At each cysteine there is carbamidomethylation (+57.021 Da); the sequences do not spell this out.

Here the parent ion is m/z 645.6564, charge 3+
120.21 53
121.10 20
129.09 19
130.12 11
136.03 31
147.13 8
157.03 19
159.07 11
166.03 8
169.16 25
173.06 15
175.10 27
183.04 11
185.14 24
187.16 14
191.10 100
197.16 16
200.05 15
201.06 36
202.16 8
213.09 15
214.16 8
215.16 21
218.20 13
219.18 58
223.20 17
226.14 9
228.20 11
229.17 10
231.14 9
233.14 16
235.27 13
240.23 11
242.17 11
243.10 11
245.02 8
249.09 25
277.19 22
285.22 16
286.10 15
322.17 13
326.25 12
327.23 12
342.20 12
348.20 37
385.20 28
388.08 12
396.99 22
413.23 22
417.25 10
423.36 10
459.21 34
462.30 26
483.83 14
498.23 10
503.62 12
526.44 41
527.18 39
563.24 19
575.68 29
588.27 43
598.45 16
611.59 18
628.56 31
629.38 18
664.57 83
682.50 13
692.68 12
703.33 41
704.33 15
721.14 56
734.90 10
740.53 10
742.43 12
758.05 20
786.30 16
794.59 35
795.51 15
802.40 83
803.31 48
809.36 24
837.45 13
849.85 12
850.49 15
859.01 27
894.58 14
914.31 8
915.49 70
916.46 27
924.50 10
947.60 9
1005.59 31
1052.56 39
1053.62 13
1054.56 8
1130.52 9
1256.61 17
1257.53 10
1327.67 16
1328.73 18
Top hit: FAEFLAGFHIVDEHFR
Conf.: 99%
Competing matches: none found
Modified residues: none
Chemical formula: C93H127N23O23
Cleavages seen: 14 of 15
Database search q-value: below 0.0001
Residues the ladder does not order: G7-F8
Fragment annotation: 175.10 y1, 322.17 y2, 459.21 y3, 588.27 y4, 703.33 y5, 802.40 y6, 915.49 y7, 1052.56 y8, 527.18 y8²⁺, 1256.61 y10, 628.56 y10²⁺, 1327.67 y11, 664.57 y11²⁺, 721.14 y12²⁺, 794.59 y13²⁺, 859.01 y14²⁺, 894.58 y15²⁺, 219.18 b2, 348.20 b3, 191.10 a2, 120.21 Imm-F, 704.33 y5 13C, 803.31 y6 13C, 916.46 y7 13C, 1053.62 y8 13C, 1257.53 y10 13C

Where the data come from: Species of origin: Mycolicibacterium smegmatis. Sample details: material: whole cells; medium: Middlebrook 7H9; time: mid-exponential phase (OD600 0.8); genotype: nagA deletion mutant. Protease for the digest: trypsin. Data were collected on Orbitrap Fusion. MS2 resolution: low (0.5 m/z tolerance).